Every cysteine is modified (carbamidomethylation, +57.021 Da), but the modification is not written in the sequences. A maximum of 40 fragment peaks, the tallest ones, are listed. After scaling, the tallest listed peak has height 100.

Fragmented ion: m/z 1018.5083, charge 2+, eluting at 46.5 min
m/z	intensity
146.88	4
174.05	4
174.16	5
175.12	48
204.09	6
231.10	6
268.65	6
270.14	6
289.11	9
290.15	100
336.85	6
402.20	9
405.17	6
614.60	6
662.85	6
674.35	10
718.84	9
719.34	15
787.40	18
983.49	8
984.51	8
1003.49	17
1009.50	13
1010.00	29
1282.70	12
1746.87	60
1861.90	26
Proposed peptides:
* SSNIASEFSIGRPATIDDR 90%
Molecular formula: C85H138N26O32
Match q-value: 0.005
Observed mass: 2035.002 Da
Stretches of unproven order: S1-N3, A5-E7, F8-R12, P13-I16
Peak annotations: 175.12 [y1], 270.14 [int(PAT)], 289.11 [b3], 290.15 [y2], 402.20 [b4], 405.17 [y3], 674.35 [y12 2+], 787.40 [y7], 983.49 [y9-NH3], 1009.50 [precursor-H2O 2+], 1010.00 [precursor-NH3 2+], 1746.87 [b17], 1861.90 [b18]

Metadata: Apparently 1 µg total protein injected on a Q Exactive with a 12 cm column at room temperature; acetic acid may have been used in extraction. The protease used was trypsin. These are HCD spectra.